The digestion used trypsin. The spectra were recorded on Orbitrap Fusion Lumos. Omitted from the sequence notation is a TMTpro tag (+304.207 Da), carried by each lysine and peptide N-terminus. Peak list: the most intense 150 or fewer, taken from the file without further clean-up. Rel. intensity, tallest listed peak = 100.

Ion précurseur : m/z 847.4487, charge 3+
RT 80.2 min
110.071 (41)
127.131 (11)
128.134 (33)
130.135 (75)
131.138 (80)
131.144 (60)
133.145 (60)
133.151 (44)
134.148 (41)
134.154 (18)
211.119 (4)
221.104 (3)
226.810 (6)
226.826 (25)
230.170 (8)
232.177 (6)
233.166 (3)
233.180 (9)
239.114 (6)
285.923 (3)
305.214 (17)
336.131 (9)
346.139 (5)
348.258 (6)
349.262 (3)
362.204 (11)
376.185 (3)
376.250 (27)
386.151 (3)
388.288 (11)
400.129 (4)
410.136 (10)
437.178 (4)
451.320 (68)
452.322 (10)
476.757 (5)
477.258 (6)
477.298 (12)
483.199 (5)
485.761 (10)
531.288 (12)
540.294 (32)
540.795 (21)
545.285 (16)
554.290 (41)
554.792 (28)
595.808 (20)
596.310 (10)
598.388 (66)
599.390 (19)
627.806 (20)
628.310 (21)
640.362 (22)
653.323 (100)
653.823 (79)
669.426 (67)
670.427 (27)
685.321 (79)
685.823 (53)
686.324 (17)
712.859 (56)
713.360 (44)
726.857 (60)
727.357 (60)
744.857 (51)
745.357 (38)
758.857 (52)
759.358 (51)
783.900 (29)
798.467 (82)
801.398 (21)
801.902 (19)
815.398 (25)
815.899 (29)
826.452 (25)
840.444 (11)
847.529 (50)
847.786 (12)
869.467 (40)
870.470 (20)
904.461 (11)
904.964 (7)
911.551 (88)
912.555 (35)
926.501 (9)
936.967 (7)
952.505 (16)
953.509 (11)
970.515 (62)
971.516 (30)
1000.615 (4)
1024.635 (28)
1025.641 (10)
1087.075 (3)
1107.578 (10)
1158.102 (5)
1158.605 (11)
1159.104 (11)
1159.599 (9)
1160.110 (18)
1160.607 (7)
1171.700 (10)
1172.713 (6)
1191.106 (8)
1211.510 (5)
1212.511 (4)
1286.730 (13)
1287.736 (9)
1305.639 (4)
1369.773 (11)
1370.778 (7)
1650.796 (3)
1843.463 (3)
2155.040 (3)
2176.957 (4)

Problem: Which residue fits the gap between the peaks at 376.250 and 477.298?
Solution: Peak-to-peak difference 101.048; matches threonine (T), residue mass 101.048.

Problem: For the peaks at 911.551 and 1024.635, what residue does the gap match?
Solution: Peak-to-peak difference 113.084; matches leucine or isoleucine (L/I), residue mass 113.084.

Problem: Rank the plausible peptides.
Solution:
1. ATYTQTHM(ox)DFIIEAFK [high, 99%]

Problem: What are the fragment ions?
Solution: 911.551 -> y5, 798.467 -> y4, 131.138 -> reporter ion, 685.321 -> b9²⁺, 130.135 -> reporter ion, 451.320 -> y1, 669.426 -> y3, 598.388 -> y2, 970.515 -> b6, 131.144 -> reporter ion, 133.145 -> reporter ion, 685.823 -> b9²⁺ iso1, 758.857 -> b10²⁺, 759.358 -> b10²⁺ iso1, 133.151 -> reporter ion, 110.071 -> immonium H, 134.148 -> reporter ion, 554.290 -> b7²⁺, 869.467 -> b5, 912.555 -> y5 iso1, 128.134 -> reporter ion, 971.516 -> b6 iso1, 815.899 -> b11²⁺ iso1, 1024.635 -> y6, 554.792 -> b7²⁺ iso1, 376.250 -> b1, 670.427 -> y3 iso1, 815.398 -> b11²⁺, 640.362 -> b3, 628.310 -> b8²⁺ iso1, 870.470 -> b5 iso1, 627.806 -> b8²⁺, 599.390 -> y2 iso1, 134.154 -> reporter ion, 305.214 -> intact tag, 686.324 -> b9²⁺ iso2, 952.505 -> b6-H2O, 545.285 -> b7-H2O²⁺, 1286.730 -> y8, 477.298 -> b2, 127.131 -> reporter ion, 1369.773 -> y9-CH4SO, 953.509 -> b6-H2O iso1, 1171.700 -> y7, 1025.641 -> y6 iso1, 1107.578 -> b7, 410.136 -> int M(ox)DF, 452.322 -> y1 iso1, 1287.736 -> y8 iso1, 1370.778 -> y9-CH4SO iso1, 239.114 -> int TH, 1172.713 -> y7 iso1, 348.258 -> a1, 400.129 -> int HM(ox)D, 211.119 -> int TH-CO, 1305.639 -> b9-CH4SO, 221.104 -> int TH-H2O, 349.262 -> a1 iso1, 376.185 -> int DFI, 386.151 -> int THM(ox)

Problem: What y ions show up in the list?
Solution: y1, y2, y3, y4, y5, y6, y7 and y8.